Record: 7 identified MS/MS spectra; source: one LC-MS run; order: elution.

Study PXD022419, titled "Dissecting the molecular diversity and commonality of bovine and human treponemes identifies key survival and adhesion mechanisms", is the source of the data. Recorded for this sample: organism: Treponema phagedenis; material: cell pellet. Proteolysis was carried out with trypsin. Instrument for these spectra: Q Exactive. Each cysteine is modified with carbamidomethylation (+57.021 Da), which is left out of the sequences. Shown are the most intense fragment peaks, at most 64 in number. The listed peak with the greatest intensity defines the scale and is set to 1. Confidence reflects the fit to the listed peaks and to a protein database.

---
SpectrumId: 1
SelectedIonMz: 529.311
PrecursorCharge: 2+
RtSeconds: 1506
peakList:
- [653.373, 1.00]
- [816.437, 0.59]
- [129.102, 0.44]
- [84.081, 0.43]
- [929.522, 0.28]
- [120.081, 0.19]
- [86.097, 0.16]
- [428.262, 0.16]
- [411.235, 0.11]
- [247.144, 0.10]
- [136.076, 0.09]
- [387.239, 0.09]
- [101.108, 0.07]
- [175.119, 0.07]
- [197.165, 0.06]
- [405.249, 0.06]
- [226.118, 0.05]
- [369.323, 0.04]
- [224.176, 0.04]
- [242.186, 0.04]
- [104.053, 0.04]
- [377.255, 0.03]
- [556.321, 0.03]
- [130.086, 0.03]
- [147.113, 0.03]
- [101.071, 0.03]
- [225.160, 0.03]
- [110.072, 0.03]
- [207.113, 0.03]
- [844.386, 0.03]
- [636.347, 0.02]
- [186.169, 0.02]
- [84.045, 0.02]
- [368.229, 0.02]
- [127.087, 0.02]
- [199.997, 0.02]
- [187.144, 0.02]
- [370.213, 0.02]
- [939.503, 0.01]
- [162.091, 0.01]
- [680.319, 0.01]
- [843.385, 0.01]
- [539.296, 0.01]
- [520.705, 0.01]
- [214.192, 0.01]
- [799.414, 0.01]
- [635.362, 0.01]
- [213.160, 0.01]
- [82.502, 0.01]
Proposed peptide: KLYPQPGVR (0.99)
Ion assignments:
Q-NH3 immonium	84.045
K-NH3 immonium	84.081
L/I immonium	86.097
Q immonium	101.071
a1	101.108
Y immonium	136.076
y1	175.119
a2	214.192
b2-H2O	224.176
b2-NH3	225.160
PQ internal	226.118
b2	242.186
a3	377.255
b3-H2O	387.239
b3	405.249
y4-NH3	411.235
y4	428.262
y5-NH3	539.296
y5	556.321
y6-NH3	636.347
y6	653.373
y7-NH3	799.414
y7	816.437
y8	929.522

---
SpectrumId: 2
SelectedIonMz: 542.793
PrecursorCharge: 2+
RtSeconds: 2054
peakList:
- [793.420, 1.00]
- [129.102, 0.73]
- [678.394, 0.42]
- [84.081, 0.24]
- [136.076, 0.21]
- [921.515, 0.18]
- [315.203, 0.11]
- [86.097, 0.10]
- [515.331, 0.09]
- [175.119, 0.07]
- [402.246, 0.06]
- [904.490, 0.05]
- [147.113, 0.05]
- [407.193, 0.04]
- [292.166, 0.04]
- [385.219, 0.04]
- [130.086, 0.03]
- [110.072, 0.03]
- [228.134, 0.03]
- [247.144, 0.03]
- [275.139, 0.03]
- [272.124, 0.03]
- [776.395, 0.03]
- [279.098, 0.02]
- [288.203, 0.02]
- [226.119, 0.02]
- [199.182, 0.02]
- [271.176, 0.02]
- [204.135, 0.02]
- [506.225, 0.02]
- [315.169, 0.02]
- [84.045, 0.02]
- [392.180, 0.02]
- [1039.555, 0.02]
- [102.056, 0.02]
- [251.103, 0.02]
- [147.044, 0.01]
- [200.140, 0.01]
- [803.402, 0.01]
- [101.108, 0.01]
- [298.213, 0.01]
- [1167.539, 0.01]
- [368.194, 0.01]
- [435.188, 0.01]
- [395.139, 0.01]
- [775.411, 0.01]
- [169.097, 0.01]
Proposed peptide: YKDYINIR (0.99)
Ion assignments:
K-NH3 immonium	84.081
L/I immonium	86.097
K immonium	101.108
Y immonium	136.076
y1	175.119
IN-CO internal	200.140
IN internal	228.134
DY-CO internal	251.103
y2-NH3	271.176
b2-NH3	275.139
DY internal	279.098
y2	288.203
b2	292.166
y3-NH3	385.219
DYI internal	392.180
y3	402.246
b3	407.193
DYIN internal	506.225
y4	515.331
y5	678.394
y6-H2O	775.411
y6-NH3	776.395
y6	793.420
y7-NH3	904.490
y7	921.515

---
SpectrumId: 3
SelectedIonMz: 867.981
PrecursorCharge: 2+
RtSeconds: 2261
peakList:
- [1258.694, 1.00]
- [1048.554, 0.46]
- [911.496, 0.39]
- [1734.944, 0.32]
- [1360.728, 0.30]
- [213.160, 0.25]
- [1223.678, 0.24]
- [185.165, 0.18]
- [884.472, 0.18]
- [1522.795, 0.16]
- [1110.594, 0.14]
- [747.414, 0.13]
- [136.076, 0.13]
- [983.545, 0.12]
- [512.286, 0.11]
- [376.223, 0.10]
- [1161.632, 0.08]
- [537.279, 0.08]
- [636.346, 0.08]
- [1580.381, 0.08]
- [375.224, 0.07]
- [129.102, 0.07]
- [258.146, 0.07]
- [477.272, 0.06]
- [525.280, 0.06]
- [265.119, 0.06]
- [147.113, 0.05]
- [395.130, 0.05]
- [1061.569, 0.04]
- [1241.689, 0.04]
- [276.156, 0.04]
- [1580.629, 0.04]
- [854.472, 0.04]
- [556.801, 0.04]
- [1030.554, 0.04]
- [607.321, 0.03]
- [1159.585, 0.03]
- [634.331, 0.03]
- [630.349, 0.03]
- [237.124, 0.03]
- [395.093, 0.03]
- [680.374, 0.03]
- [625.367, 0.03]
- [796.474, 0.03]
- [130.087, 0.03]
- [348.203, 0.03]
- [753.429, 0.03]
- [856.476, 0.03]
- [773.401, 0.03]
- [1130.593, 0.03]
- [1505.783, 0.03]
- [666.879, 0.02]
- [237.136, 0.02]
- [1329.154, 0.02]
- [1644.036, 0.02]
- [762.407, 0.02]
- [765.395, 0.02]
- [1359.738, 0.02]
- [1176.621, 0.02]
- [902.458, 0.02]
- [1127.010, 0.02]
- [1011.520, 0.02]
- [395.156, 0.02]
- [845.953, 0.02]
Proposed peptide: IVYTPLHGTGALHVEK (0.99)
Ion assignments:
y1-H2O	129.102
y1-NH3	130.087
Y immonium	136.076
y1	147.113
a2	185.165
b2	213.160
YT-CO internal	237.124
HV internal	237.136
y2-H2O	258.146
YT internal	265.119
y2	276.156
PLH internal	348.203
y3	375.224
b3	376.223
b4	477.272
y4	512.286
y5	625.367
y13(2+)	680.374
y7	753.429
y8	854.472
y9	911.496
y10	1048.554
b11	1110.594
y11	1161.632
b12	1223.678
y12	1258.694
y13	1359.738
b13	1360.728
y14-NH3	1505.783
y14	1522.795
prec	1734.944

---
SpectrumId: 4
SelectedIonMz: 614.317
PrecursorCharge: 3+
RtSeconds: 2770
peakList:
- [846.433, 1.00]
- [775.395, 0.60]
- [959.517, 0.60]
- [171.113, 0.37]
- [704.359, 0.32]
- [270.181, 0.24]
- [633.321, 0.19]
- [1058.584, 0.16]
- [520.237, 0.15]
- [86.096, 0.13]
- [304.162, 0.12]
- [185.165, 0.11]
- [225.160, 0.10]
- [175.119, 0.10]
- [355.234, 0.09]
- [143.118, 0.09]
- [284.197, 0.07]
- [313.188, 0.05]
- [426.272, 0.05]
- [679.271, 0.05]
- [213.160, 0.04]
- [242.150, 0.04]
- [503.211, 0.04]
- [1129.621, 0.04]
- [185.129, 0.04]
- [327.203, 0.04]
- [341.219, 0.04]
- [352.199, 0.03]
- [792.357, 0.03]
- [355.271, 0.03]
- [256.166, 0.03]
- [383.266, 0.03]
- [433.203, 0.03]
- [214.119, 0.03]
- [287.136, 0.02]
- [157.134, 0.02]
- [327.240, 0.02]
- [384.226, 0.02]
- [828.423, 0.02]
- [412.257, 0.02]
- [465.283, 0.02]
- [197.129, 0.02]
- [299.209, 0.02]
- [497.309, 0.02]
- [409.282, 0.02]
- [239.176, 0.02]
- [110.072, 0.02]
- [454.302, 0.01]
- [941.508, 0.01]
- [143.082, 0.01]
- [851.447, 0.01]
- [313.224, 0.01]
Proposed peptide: LTHIPTGMVVICQDEK (0.90)
Ion assignments:
L/I immonium	86.096
H immonium	110.072
b2-H2O	197.129
b3	352.199
b4	465.283
y5	679.271
y6	792.357
b8	851.447
Likely interfering peptide: VAVIAAAISEER/2 at m/z 614.85, with b2 171.113, y1 175.119, b3 270.181, y2 304.162, b4 383.266, y3 433.203, b5 454.302, y4 520.237, y5 633.321, y6 704.359, y7 775.395, y8 846.433, y9 959.517, y10 1058.584, y11 1129.621

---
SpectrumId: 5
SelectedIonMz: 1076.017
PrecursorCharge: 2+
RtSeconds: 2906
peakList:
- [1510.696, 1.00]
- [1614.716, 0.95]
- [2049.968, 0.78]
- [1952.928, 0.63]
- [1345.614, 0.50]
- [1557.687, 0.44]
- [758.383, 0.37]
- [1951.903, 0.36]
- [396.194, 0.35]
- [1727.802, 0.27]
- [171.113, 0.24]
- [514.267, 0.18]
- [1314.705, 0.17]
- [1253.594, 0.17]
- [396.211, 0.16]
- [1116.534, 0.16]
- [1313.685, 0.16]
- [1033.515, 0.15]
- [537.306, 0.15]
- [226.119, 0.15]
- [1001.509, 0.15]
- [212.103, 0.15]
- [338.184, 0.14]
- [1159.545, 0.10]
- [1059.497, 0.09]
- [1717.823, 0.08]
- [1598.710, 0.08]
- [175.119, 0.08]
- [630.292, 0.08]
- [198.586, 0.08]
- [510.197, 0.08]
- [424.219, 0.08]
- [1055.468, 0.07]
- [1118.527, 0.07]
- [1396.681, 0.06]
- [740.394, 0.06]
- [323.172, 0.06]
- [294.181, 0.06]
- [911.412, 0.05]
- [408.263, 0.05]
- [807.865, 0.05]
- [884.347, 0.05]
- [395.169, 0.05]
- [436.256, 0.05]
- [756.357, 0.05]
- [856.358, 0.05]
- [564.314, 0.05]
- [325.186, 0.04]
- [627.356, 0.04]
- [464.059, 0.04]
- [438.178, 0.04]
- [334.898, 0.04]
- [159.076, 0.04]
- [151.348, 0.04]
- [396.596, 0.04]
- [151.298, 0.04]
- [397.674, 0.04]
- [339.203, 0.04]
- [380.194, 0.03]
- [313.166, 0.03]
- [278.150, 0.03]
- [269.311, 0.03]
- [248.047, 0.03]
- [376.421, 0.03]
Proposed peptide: TPPQIGPDWNTADKYEYR (0.99)
Ion assignments:
a2	171.113
y1	175.119
PQ internal	226.119
b3-H2O	278.150
PPQ internal	323.172
y2	338.184
PQI internal	339.203
b4	424.219
PPQI internal	436.256
b5	537.306
y4	630.292
y5	758.383
y13(2+)	807.865
y9	1159.545
y10	1345.614
y12	1557.687
y13	1614.716
y14	1727.802
y16	1952.928
y17	2049.968

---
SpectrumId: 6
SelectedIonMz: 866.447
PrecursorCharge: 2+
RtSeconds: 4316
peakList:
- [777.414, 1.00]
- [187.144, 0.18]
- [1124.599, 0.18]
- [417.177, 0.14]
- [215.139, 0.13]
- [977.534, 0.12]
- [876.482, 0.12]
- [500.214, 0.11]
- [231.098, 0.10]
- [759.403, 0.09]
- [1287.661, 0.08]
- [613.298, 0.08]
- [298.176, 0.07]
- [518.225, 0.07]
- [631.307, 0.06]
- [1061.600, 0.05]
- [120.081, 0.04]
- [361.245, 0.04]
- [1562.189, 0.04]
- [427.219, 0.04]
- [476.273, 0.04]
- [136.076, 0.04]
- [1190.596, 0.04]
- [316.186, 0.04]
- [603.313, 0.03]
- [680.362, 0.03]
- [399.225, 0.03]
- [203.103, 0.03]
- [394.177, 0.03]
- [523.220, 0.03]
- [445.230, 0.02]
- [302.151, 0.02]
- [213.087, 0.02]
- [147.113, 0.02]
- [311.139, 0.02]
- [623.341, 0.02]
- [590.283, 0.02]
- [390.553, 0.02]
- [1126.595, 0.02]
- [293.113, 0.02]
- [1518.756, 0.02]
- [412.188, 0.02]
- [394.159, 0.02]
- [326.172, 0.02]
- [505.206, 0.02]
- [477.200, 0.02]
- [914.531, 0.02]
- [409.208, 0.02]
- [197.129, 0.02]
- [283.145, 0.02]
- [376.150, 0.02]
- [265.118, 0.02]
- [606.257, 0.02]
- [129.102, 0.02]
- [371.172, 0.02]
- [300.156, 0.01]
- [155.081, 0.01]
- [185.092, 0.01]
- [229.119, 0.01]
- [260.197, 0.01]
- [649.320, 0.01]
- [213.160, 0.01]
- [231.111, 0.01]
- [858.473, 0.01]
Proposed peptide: TLTEYFTVPGFDTIK (0.99)
Ion assignments:
F immonium	120.081
y1-H2O	129.102
Y immonium	136.076
y1	147.113
PG internal	155.081
a2	187.144
b2-H2O	197.129
TE-CO internal	203.103
TE-H2O internal	213.087
b2	215.139
TE internal	231.098
y2	260.197
EY-CO internal	265.118
YF-CO internal	283.145
EY internal	293.113
b3-H2O	298.176
PGF internal	302.151
YF internal	311.139
b3	316.186
y3	361.245
TEY-H2O internal	376.150
TEY internal	394.159
YFT-H2O internal	394.177
YFT internal	412.188
PGFD internal	417.177
b4-H2O	427.219
b4	445.230
y4	476.273
PGFDT internal	518.225
b5-H2O	590.283
y5	623.341
PGFDTI internal	631.307
y6	680.362
y7-H2O	759.403
y7	777.414
y8-H2O	858.473
y8	876.482
y9	977.534
y10	1124.599
y11	1287.661

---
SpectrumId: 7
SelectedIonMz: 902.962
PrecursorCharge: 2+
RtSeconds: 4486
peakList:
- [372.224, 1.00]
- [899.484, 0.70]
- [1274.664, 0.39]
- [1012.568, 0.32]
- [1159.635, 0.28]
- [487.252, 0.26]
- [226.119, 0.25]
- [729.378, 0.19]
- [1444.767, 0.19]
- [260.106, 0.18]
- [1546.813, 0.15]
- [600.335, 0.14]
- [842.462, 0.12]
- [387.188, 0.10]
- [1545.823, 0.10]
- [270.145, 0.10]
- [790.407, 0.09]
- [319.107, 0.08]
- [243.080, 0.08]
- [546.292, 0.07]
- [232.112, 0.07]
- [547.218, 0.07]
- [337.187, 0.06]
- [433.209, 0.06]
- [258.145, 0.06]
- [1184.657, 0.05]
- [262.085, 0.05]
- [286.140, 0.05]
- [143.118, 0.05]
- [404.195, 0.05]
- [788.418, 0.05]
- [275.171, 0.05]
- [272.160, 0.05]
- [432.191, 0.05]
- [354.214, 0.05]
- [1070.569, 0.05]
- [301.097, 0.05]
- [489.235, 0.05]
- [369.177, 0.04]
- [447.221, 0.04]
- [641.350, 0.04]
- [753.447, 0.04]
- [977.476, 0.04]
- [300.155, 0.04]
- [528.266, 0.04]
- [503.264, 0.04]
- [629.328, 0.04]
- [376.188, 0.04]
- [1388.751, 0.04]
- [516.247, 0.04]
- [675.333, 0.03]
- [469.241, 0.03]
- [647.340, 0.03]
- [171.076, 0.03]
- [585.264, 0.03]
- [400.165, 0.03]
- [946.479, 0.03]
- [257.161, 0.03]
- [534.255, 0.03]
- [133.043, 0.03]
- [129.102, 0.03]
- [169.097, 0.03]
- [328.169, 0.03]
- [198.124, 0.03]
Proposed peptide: VCTGLDFLGLEIDPQK (0.99)
Ion assignments:
y1-H2O	129.102
C(cam) immonium	133.043
PQ-CO internal	198.124
PQ internal	226.119
a2	232.112
y2-H2O	257.161
y2-NH3	258.145
b2	260.106
CT internal	262.085
TGL internal	272.160
y2	275.171
GLD internal	286.140
GLE internal	300.155
CTG-H2O internal	301.097
CTG internal	319.107
y3-H2O	354.214
y3	372.224
LDF internal	376.188
TGLD internal	387.188
b4-H2O	400.165
CTGL internal	432.191
GLDF internal	433.209
y4-H2O	469.241
y4	487.252
y5	600.335
y11-NH3(2+)	629.328
y6	729.378
y7	842.462
y8	899.484
y9	1012.568
y10	1159.635
y11	1274.664
y13	1444.767
y14	1545.823
Likely interfering peptide: ITSEPVKDLSLVLAFDGEPFVNGEK/3 at m/z 902.14, with y4 447.221, b5 528.266, y5 546.292, y7 790.407, b10 1070.569